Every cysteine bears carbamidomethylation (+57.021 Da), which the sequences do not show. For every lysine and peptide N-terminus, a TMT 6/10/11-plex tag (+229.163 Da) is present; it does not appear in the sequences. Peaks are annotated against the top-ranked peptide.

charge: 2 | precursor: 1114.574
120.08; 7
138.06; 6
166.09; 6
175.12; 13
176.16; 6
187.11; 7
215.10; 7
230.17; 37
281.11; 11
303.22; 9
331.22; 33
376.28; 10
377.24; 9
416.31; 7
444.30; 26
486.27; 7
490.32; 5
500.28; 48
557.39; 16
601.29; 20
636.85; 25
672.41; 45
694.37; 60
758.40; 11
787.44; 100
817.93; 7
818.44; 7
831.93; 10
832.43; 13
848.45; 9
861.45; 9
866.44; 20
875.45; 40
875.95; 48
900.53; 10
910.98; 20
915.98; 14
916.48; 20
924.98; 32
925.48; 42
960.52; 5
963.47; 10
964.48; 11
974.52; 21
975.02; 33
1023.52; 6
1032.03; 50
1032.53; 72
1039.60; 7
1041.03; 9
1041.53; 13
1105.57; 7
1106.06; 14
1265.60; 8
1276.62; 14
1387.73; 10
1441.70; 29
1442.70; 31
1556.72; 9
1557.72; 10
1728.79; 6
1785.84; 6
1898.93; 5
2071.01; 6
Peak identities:
120.08,immonium F
166.09,y_1
187.11,internal SV
215.10,internal VD
230.17,cleaved tag
281.11,y_2
303.22,a_1
331.22,b_1
416.31,a_2
444.30,b_2
486.27,internal DLRT
557.39,b_3
636.85,b_9²⁺
672.41,b_4
694.37,b_10²⁺
758.40,b_11²⁺
787.44,b_5
831.93,b_12²⁺
832.43,b_12²⁺ 13C
866.44,b_13-H2O²⁺
875.45,b_13²⁺
875.95,b_13²⁺ 13C
900.53,b_6
915.98,b_14-H2O²⁺
916.48,b_14-NH3²⁺
924.98,b_14²⁺
925.48,b_14²⁺ 13C
974.52,b_15²⁺
975.02,b_15²⁺ 13C
1023.52,b_16-NH3²⁺
1032.03,b_16²⁺
1032.53,b_16²⁺ 13C
1039.60,b_7-NH3
1105.57,p-H2O²⁺
1106.06,p-NH3²⁺
1387.73,b_10
1441.70,y_12
1442.70,y_12 13C
1556.72,y_13
1557.72,y_13 13C
Potential peptides:
#1 TILDDLRTDDQFSVVDF - 99%
Modified residues: only the fixed ones
Formula: C96[13C]4H155N22[15N]O34
Calculated mass: 2227.1211 Da
Share of listed intensity explained: 79%
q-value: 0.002
Source protein: Inter-alpha-trypsin inhibitor heavy chain H2 (Itih2, Q61703)
Protein positions: 335-351
Observed mass: 2227.133 Da

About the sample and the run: The sample was sourced from Mus musculus. Plasma from pre-diabetic NOD mice (a type 1 diabetes model) was profiled as whole depleted plasma and as plasma-derived extracellular vesicle fractions. The aim was to test whether parallel analysis increases proteome depth and helps find tissue-enriched proteins. Experimental condition: strain: NOD; fraction: HiRIEF fraction 01. Proteolytic enzyme: trypsin. Spectra were recorded on Q Exactive HF using HCD fragmentation.